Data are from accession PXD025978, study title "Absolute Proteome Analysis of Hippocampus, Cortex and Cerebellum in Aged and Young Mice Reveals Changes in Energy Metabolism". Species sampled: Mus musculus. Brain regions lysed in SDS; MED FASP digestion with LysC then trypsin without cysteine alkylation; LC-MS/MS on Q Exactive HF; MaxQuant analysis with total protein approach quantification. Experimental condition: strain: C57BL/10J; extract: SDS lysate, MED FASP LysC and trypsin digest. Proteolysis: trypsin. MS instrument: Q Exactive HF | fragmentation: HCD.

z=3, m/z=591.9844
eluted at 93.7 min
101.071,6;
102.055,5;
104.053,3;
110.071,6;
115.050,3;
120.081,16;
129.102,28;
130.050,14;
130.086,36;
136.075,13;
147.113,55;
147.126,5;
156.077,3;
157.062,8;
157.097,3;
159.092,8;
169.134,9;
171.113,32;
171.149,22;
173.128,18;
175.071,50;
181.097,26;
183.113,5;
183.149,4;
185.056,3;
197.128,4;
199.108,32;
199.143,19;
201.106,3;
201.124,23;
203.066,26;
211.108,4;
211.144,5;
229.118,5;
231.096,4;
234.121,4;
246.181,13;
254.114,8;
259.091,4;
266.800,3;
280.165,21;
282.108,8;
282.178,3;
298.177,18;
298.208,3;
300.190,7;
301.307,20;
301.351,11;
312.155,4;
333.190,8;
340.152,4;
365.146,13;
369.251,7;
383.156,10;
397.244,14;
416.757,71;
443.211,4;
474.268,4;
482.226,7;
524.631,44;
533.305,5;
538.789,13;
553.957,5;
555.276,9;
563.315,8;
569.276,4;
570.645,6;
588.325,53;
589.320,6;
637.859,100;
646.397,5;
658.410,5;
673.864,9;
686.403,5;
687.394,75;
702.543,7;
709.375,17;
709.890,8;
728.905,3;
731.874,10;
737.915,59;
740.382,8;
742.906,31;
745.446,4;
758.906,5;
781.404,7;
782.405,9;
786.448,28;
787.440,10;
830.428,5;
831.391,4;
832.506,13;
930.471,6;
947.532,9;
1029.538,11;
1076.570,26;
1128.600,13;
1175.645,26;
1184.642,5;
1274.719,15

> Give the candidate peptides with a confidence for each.
1) DSPTVVVEDLRLCTVK	confident

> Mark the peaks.
147.11 -> y1, 246.18 -> y2, 563.32 -> y5, 832.51 -> y7, 416.76 -> y7^2+, 947.53 -> y8, 474.27 -> y8^2+, 1076.57 -> y9, 538.79 -> y9^2+, 1175.65 -> y10, 588.33 -> y10^2+, 1274.72 -> y11, 637.86 -> y11^2+, 687.39 -> y12^2+, 737.92 -> y13^2+, 786.45 -> y14^2+, 524.63 -> y14^3+, 203.07 -> b2, 129.10 -> y1-H2O, 130.09 -> y1-NH3, 728.91 -> y13-H2O^2+, 185.06 -> b2-H2O, 282.11 -> b3-H2O, 383.16 -> b4-H2O, 482.23 -> b5-H2O, 175.07 -> a2, 171.11 -> int PT-CO, 171.15 -> int VV-CO, 173.13 -> int TV-CO, 181.10 -> int PT-H2O, 183.11 -> int TV-H2O, 199.11 -> int PT, 199.14 -> int VV, 201.12 -> int TV, 211.11 -> int VE-H2O, 229.12 -> int VE, 280.17 -> int PTV-H2O, 282.18 -> int TVV-H2O, 298.18 -> int PTV, 300.19 -> int TVV, 397.24 -> int PTVV, 443.21 -> int VVED, 102.06 -> E immonium